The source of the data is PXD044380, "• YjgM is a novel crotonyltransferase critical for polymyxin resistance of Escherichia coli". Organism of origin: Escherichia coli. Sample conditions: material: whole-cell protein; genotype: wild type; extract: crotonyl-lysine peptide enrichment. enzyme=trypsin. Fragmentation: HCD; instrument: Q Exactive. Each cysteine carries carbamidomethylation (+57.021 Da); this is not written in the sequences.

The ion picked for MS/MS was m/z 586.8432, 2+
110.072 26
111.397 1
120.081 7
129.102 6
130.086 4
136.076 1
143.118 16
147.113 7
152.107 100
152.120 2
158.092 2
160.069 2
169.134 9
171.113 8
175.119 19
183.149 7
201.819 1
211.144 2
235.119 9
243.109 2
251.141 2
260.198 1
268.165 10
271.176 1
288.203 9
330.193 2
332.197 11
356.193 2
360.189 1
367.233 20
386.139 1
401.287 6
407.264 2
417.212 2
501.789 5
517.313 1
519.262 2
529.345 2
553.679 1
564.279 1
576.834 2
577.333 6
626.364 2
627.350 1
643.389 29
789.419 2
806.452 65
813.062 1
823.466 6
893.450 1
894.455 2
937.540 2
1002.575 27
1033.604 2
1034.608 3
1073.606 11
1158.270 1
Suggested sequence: VAK[+68.0262]YNQLIR [99%]
Mods: crotonylation on K3; Monoisotopic mass: 1171.6713 Da; Error: +0.4 ppm; Bonds covered: 8 of 8; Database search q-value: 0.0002; Source protein: Enolase (eno, P0A6Q1); Residues: 403-411
Ions assigned:
175.119: y1
288.203: y2
401.287: y3
529.345: y4
643.389: y5
806.452: y6
1002.575: y7
501.789: y7++
1073.606: y8
171.113: b2
367.233: b3
158.092: y1-NH3
271.176: y2-NH3
626.364: y5-NH3
789.419: y6-NH3
143.118: a2
243.109: internal NQ
268.165: internal AK[+68.0262]
332.197: internal K[+68.0262]Y-CO
356.193: internal NQL
360.189: internal K[+68.0262]Y
136.076: Imm-Y